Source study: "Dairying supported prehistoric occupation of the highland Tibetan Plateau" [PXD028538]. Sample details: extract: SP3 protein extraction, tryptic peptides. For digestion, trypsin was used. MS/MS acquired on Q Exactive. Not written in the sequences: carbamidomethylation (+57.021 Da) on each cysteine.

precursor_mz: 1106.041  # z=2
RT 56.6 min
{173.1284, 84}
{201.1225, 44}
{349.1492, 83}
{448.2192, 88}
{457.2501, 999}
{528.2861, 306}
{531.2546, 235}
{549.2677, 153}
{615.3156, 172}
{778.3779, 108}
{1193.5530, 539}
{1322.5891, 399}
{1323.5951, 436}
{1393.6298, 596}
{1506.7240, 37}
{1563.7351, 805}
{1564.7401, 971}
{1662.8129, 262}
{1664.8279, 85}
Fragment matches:
173.1284 → a2
201.1225 → b2
349.1492 → internal SNF
448.2192 → internal VSNF
457.2501 → y4
531.2546 → b5-H2O
549.2677 → b5
1193.5530 → y11
1322.5891 → y12
1323.5951 → y12 iso1
1393.6298 → y13
1506.7240 → y14
1563.7351 → y15
1564.7401 → y15 iso1
1662.8129 → y16
Leading candidate: TVSNFVGLAEGTANYTEPNAR, very likely, 90%
Modified residues: none | Chemical formula: C95H147N27O34 | Calculated mass: 2210.0604 Da | Precursor neutral mass: 2210.067 Da